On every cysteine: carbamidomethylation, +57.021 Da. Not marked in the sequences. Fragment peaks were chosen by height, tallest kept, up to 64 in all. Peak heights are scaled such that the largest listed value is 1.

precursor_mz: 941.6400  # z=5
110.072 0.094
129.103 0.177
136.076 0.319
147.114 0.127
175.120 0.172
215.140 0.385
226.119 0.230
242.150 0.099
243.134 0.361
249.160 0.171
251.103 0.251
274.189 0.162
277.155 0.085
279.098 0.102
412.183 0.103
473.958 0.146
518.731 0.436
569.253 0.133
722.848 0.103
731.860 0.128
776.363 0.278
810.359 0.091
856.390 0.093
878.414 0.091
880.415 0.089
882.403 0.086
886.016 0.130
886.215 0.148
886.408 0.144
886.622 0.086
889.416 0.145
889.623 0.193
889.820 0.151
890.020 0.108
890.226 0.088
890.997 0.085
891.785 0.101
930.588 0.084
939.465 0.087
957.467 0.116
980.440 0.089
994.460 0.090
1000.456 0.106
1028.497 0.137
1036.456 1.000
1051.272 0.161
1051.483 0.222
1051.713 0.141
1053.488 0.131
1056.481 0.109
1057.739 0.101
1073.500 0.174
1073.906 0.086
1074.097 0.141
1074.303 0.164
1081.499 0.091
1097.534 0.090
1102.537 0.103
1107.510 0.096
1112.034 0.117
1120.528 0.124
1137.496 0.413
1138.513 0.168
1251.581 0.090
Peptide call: RRSQSDRTEYNQKLQEKM[+15.9949]TPQGECSVAETLTPEEEHHMK (prob. 60%); another sequence or form (prob. 40%)
Neutral mass: 4703.164 Da
What each peak is: 147.114 is y1; 810.359 is y6; 1036.456 is y8; 518.731 is y8++; 1137.496 is y9; 569.253 is y9++; 776.363 is y13++; 129.103 is y1-H2O; 412.183 is internal-PQGE; 110.072 is immonium H; 136.076 is immonium Y

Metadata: The specimen is from Homo sapiens. Fragmentation method: HCD.